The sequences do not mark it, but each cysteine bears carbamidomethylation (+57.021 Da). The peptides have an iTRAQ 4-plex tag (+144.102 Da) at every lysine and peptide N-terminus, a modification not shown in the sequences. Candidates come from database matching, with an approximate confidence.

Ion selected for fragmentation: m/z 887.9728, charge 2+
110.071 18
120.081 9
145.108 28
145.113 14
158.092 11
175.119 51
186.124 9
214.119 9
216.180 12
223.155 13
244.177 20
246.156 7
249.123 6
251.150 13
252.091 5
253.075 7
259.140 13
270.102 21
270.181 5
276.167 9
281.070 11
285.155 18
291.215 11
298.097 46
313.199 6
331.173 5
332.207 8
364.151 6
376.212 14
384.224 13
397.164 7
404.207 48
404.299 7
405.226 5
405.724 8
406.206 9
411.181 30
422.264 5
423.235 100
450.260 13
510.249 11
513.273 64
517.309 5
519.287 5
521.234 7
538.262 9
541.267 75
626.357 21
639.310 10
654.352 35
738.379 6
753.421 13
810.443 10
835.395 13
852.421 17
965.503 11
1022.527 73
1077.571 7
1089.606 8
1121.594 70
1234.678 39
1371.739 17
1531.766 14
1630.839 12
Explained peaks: y1 +R = 175.119; y2 +T = 276.167; y3 +F = 423.235; y4 +D = 538.262; y5 +T = 639.310; y6 +V = 738.379; y7 +N = 852.421; y8 +I = 965.503; y9 +G = 1022.527; y10 +V = 1121.594; y11 +L = 1234.678; y12 +H = 1371.739; y13 +C = 1531.766; b1 +V = 244.177; b2 +C = 404.207; b3 +H = 541.267; b4 +L = 654.352; b5 +V = 753.421; b6 +G = 810.443; b8^2+ +IN = 519.287; y1-NH3 = 158.092; y2-NH3 = 259.140; y3-H2O = 405.226; y3-NH3 = 406.206; y4-NH3 = 521.234; y7-NH3 = 835.395; a1 = 216.180; a2 = 376.212; a3 = 513.273; a4 = 626.357; internal NV-CO = 186.124; internal NV = 214.119; internal HL-CO = 223.155; internal FT = 249.123; internal HL = 251.150; internal CH-CO = 270.102; internal LVG = 270.181; internal GIN = 285.155; internal CH = 298.097; internal TDF = 364.151; internal VGIN = 384.224; internal CHL = 411.181; internal CHLV = 510.249; immonium H = 110.071; immonium F = 120.081; tag ion = 145.108
Peptide candidates:
1) VCHLVGINVTDFTR | firm
Calculated monoisotopic mass: 1773.9318 Da | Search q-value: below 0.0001 | Source protein: Myosin-11 (Myh11, O08638) | Organism: Mus musculus | Neutral mass: 1773.931 Da | Residues whose order the peaks leave open: none

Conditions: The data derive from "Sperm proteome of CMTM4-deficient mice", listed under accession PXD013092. The origin of the sample is Mus musculus. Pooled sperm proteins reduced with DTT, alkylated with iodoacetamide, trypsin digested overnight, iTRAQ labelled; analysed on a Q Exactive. Conditions of this sample: material: sperm; itraq mix: Cmtm4 knockout and wild type. Proteins were cut into peptides with trypsin. The measurements were made on Q Exactive.